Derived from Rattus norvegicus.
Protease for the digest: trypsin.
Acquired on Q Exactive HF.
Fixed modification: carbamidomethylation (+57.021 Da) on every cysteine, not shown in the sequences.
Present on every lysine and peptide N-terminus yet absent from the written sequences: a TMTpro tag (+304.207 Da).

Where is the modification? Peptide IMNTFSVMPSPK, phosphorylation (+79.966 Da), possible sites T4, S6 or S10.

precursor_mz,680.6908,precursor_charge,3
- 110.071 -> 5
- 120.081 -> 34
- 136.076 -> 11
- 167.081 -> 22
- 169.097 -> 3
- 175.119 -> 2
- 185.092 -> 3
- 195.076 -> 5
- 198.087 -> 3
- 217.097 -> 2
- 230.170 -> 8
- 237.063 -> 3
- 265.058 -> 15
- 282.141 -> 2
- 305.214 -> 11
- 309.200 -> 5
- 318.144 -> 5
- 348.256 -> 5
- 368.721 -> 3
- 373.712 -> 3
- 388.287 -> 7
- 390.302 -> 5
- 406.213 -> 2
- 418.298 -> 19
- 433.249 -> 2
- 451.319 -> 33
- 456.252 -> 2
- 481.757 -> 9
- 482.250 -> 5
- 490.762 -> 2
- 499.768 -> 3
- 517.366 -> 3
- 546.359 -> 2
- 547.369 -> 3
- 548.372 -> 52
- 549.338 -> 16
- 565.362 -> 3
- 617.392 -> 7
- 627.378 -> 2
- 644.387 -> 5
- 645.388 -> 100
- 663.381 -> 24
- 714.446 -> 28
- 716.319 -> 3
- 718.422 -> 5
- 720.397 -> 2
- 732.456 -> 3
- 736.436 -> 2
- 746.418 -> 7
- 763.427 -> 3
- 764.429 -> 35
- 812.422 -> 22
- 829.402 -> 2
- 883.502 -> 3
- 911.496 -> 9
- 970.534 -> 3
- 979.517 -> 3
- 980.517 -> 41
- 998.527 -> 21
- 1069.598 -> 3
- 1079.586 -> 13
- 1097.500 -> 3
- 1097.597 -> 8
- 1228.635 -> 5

The site is S10: IMNTFSVMPS[Phospho]PK. Take y4 at 812.422, b6 at 998.527 and b7 at 1097.597: this evidence fits S10 and not S6. The signal assigned to b4 at 764.429, y4 at 812.422 and b6 at 998.527 is compatible with S10 and not with T4.

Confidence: 99%
Marked peaks:
120.081,imm F
237.063,internal-PS[Phospho]-28
265.058,internal-PS[Phospho]
305.214,cleaved tag
309.200,y3-98^2+
390.302,a1
418.298,b1
451.319,y1
548.372,y2
549.338,b2
617.392,y3-98
663.381,b3
714.446,y4-98
736.436,a4
746.418,b4-18
764.429,b4
812.422,y4
883.502,a5
911.496,b5
970.534,a6
980.517,b6-18
998.527,b6
1069.598,a7
1079.586,b7-18
1097.597,b7
1228.635,b8